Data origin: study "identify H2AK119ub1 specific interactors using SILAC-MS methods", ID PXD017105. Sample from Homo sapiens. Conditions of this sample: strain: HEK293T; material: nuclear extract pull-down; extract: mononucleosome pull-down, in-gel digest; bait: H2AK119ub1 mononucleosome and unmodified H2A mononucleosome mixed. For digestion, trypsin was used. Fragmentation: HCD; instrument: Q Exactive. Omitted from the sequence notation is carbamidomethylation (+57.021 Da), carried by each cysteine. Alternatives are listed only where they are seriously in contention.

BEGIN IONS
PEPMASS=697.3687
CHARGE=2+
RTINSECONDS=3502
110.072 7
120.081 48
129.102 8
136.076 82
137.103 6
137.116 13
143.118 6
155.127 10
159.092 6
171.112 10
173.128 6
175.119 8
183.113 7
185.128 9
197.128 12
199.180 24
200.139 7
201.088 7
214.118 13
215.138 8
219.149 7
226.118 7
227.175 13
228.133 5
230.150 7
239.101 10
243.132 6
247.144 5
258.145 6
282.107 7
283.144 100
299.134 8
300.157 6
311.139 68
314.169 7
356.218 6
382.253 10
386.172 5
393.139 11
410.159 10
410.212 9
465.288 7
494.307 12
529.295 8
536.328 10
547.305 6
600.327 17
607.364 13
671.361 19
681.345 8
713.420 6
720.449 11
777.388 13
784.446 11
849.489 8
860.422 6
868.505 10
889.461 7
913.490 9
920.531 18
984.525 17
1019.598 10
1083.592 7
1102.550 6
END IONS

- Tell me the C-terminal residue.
  The residue is lysine (K).

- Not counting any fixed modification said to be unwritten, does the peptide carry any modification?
  Yes, the peptide is modified: oxidation on M9 and a heavy SILAC label on K12.

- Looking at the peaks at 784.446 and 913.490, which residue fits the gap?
  The match is glutamate (E): gap 129.044, residue mass 129.043.

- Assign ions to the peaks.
  y1 +K[Label:13C(6)15N(2)] at 155.127, y3 +NI at 382.253, y5 +AM[Oxidation] at 600.327, y6 +A at 671.361, y7 +L at 784.446, y8 +E at 913.490, y9 +A at 984.525, y10 +V at 1083.592, b2 +YF at 311.139, y1-H2O at 137.116, y4-CH4SO at 465.288, y5-CH4SO at 536.328, y6-CH4SO at 607.364, y7-CH4SO at 720.449, y8-CH4SO at 849.489, y9-CH4SO at 920.531, y10-CH4SO at 1019.598, a2 at 283.144, internal VA-CO at 143.118, internal VA at 171.112, internal LA at 185.128, internal NI-CO at 200.139, internal AE at 201.088, internal EL-CO at 215.138, internal FV-CO at 219.149, internal NI at 228.133, internal EL at 243.132, internal FV at 247.144, internal VAE at 300.157, internal AEL at 314.169, imm F at 120.081, imm Y at 136.076

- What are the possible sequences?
  * YFVAELAAM[Oxidation]NIK[Label:13C(6)15N(2)] (almost certain)

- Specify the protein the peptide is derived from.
  DNA-directed RNA polymerase I subunit RPA2 (POLR1B, Q9H9Y6), residues 1118 to 1129.

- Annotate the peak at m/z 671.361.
  m/z 671.361 is labelled y6, which refers to the last 6 residues (AAMNIK), charge 1+.